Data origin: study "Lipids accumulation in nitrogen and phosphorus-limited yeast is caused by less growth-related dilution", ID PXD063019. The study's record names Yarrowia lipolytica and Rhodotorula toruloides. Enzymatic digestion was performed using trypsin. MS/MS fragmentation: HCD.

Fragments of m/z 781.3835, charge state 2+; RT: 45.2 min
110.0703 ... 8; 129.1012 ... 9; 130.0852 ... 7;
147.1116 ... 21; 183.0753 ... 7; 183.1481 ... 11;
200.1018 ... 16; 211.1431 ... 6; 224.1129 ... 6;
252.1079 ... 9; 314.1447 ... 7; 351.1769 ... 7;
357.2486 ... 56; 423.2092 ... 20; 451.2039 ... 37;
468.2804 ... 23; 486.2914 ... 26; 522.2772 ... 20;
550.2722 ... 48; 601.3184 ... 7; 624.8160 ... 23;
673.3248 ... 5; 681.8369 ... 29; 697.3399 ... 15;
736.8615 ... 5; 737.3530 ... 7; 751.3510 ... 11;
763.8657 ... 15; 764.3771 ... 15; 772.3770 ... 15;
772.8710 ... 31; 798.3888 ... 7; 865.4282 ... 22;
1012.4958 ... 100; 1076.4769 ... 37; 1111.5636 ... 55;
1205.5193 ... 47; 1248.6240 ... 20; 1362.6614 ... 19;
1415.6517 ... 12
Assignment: AQNHVFTYDEPIK
How sure: secure, 99%
Lower-ranked matches: none in contention
Chemical formula: C71H104N18O22
Calculated monoisotopic mass: 1560.7573 Da
Precursor error: -3.1 ppm
Intensity explained: 97%
Cleavages seen: 10 of 12
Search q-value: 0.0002
Neutral mass: 1560.752 Da
Termini: one end was not made by the enzyme
Residues the ladder does not order: A1-Q2, P11-I12
Matched peaks: 147.1116 -> y1; 357.2486 -> y3; 486.2914 -> y4; 601.3184 -> y5; 764.3771 -> y6; 865.4282 -> y7; 1012.4958 -> y8; 1111.5636 -> y9; 1248.6240 -> y10; 624.8160 -> y10(2+); 1362.6614 -> y11; 681.8369 -> y11(2+); 200.1018 -> b2; 314.1447 -> b3; 451.2039 -> b4; 550.2722 -> b5; 697.3399 -> b6; 798.3888 -> b7; 1076.4769 -> b9; 1205.5193 -> b10; 1415.6517 -> b12; 129.1012 -> y1-H2O; 130.0852 -> y1-NH3; 468.2804 -> y4-H2O; 673.3248 -> y11-NH3(2+); 736.8615 -> y12-H2O(2+); 737.3530 -> y12-NH3(2+); 183.0753 -> b2-NH3; 423.2092 -> a4; 522.2772 -> a5; 772.3770 -> p-H2O(2+); 772.8710 -> p-NH3(2+); 183.1481 -> internal PI-CO; 211.1431 -> internal PI; 224.1129 -> internal NH-CO; 252.1079 -> internal NH; 351.1769 -> internal NHV; 110.0703 -> immonium H